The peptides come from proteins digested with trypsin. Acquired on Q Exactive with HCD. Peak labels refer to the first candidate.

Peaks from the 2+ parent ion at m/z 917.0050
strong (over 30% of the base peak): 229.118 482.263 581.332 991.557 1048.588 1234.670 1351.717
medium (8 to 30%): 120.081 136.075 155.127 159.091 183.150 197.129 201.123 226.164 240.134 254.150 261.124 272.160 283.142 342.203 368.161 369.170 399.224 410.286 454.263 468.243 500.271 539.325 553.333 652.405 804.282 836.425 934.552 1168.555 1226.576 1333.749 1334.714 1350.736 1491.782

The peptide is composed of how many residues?
It has 18 residues.

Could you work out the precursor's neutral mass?
Subtract 1.00728 from the m/z and multiply the result by 2: 1831.995 Da.

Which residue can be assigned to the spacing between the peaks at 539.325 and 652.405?
Difference 113.080, in line with leucine or isoleucine (L/I) (residue mass 113.084).

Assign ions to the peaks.
155.127: y1 +K[+8.0142] | 226.164: y2 +A | 410.286: y4 +AI | 539.325: y5 +E | 652.405: y6 +L | 934.552: y9 +PAN | 991.557: y10 +G | 1048.588: y11 +G | 1234.670: y12 +W | 1333.749: y13 +V | 229.118: b2 +DL | 342.203: b3 +L | 399.224: b4 +G | 500.271: b5 +T | 482.263: b5-H2O | 581.332: b6-H2O | 201.123: a2 | 254.150: LGT-H2O internal | 272.160: LGT internal | 283.142: PAN internal | 159.091: W immonium

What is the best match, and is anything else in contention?
DLLGTVWGGPANLEAIAK[+8.0142] - 99%

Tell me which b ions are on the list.
b2, b3, b4 and b5.

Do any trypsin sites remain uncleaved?
Missed cleavages: none.